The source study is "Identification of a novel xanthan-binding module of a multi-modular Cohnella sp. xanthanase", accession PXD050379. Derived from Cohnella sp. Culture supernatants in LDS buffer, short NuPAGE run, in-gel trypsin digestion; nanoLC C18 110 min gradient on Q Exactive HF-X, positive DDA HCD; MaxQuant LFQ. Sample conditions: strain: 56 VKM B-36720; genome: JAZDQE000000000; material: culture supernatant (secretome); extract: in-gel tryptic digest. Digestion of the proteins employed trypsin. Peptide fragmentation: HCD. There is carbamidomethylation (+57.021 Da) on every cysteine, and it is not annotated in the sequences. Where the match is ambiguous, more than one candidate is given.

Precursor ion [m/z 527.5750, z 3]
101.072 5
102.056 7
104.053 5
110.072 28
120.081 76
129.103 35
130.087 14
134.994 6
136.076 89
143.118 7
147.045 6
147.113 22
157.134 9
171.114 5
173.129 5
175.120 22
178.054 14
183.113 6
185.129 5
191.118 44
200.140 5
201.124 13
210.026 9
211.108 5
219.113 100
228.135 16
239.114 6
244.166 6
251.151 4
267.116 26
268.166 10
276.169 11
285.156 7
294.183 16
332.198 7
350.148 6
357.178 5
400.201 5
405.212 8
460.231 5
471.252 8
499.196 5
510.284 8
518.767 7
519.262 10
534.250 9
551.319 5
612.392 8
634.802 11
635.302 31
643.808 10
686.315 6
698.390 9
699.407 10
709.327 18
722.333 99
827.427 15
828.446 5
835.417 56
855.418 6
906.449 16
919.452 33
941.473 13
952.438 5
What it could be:
  YMETHPDANVEFK, 90%
Chemical formula: C70H101N17O23S | Monoisotopic mass: 1579.6977 Da | Cleavages seen: 5 of 12
Peak identities:
ion	m/z
y1	147.11
y2	294.18
y8	919.45
y8(2+)	460.23
y11(2+)	643.81
y12(2+)	709.33
y1-H2O	129.10
y1-NH3	130.09
y2-H2O	276.17
y3-H2O	405.21
y11-H2O(2+)	634.80
a2	267.12
int. ANV	285.16
int. HPD	350.15
int. METH	499.20
imm E	102.06
imm M	104.05
imm H	110.07
imm F	120.08
imm Y	136.08